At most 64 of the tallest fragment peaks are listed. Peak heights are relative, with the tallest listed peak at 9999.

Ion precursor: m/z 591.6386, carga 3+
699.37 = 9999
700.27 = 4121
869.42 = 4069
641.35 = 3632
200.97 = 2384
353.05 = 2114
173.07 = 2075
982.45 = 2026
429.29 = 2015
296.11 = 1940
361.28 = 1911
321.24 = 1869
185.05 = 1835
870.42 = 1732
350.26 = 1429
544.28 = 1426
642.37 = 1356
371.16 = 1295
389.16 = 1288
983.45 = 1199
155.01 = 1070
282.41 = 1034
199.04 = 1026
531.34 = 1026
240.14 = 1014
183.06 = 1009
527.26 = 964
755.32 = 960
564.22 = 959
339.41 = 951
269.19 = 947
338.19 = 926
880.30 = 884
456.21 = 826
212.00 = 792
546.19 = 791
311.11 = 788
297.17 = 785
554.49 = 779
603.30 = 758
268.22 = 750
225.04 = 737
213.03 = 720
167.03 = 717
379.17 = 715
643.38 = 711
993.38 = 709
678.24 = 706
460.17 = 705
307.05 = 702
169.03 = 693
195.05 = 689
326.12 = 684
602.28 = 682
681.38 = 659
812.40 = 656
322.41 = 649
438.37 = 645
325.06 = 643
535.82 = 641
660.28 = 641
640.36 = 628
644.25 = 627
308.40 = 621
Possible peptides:
1) NPEISHLLNNPDIMR(+10) (0.99)
Mods: a heavy SILAC label on R15; Error: +1.4 ppm; Share of listed intensity explained: 30%; Cleavages seen: 9 of 14; Taxon: Homo sapiens; Observed mass: 1771.894 Da
Identified fragments:
| m/z | ion |
|---|---|
| 185.05 | y1 |
| 195.05 | b2-NH3 |
| 212.00 | b2 |
| 321.24 | y5 2+ |
| 429.29 | y3 |
| 527.26 | y4-NH3 |
| 544.28 | y4 |
| 641.35 | y5 |
| 642.37 | y5 isotope |
| 678.24 | b6 |
| 755.32 | y6 |
| 869.42 | y7 |
| 870.42 | y7 isotope |
| 982.45 | y8 |
| 983.45 | y8 isotope |

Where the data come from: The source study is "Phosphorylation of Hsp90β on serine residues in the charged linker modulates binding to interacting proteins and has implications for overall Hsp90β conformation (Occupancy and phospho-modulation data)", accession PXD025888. The sample analysed here came from Homo sapiens. Mass spectrometer used: Orbitrap Fusion. Fragment tolerance: 0.5 m/z.